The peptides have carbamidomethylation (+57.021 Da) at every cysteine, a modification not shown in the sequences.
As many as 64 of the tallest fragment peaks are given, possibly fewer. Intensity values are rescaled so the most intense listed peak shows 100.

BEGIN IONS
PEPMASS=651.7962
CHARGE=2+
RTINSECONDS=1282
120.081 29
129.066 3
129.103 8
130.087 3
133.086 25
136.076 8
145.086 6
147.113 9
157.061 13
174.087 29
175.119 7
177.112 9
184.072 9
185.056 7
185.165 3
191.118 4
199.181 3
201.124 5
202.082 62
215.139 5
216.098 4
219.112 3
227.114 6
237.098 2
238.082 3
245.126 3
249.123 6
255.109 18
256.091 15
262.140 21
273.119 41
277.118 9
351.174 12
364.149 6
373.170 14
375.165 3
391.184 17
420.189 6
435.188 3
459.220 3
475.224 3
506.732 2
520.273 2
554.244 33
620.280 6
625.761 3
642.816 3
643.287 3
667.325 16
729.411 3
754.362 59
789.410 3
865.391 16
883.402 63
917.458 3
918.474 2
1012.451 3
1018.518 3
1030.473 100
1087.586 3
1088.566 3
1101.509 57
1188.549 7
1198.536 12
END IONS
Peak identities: y1 +K 147.113 | y2 +D 262.140 | y3 +Q(+0.98) 391.184 | y4 +Y 554.244 | y5 +L 667.325 | y6 +S 754.362 | y7 +E 883.402 | y8 +F 1030.473 | y9 +A 1101.509 | y10 +S 1188.549 | b2 +NS 202.082 | b3 +A 273.119 | b4 +F 420.189 | y1-H2O 129.103 | y1-NH3 130.087 | y3-H2O 373.170 | y7-H2O 865.391 | y8-H2O²⁺ 506.732 | b2-H2O 184.072 | b2-NH3 185.056 | b3-H2O 255.109 | b3-NH3 256.091 | a2 174.087 | a3 245.126 | precursor-NH3²⁺ 643.287 | internal AF-CO 191.118 | internal SL 201.124 | internal AF 219.112 | internal FE-CO 249.123 | internal FE 277.118 | internal FES 364.149 | internal SAFE 435.188 | imm(F) 120.081 | imm(Y) 136.076
Proposed peptides: {"NSAFESLYQ(+0.98)DK": "99%"}
Formula: C57H83N13O22; Precursor error: +0.2 ppm; Share of listed intensity explained: 81%; Neutral mass: 1301.578 Da; Stretches of unproven order: none

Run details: The material is from Homo sapiens. Conditions of this sample: run type: fraction series; strain: HEK293; material: cells; fraction: 08. Digestion: trypsin. Peptides were fragmented with HCD.